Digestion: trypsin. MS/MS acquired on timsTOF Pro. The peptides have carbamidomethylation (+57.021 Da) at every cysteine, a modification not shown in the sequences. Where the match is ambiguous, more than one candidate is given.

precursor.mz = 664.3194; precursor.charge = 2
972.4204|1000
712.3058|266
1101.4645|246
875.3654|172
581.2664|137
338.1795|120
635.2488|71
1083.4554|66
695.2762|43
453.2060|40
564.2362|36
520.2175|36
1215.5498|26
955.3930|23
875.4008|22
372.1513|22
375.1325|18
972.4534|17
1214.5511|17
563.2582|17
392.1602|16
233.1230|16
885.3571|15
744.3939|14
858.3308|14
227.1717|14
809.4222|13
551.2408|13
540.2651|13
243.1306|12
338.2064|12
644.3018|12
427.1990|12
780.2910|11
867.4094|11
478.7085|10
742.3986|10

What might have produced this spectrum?
LLEPYMQDYR
Match probability: 99%

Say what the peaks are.
227.1717  b2
243.1306  internal LE
338.1795  y2
338.2064  b3-H2O
375.1325  internal MQD
392.1602  internal PYM
453.2060  y3
520.2175  internal PYMQ
551.2408  y8++
563.2582  y4-H2O
564.2362  y4-NH3
581.2664  y4
635.2488  internal PYMQD
695.2762  y5-NH3
712.3058  y5
858.3308  y6-NH3
875.3654  y6
955.3930  y7-NH3
972.4204  y7
972.4534  b8-H2O
1083.4554  y8-H2O
1101.4645  y8
1214.5511  y9

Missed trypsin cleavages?
Missed sites: 0.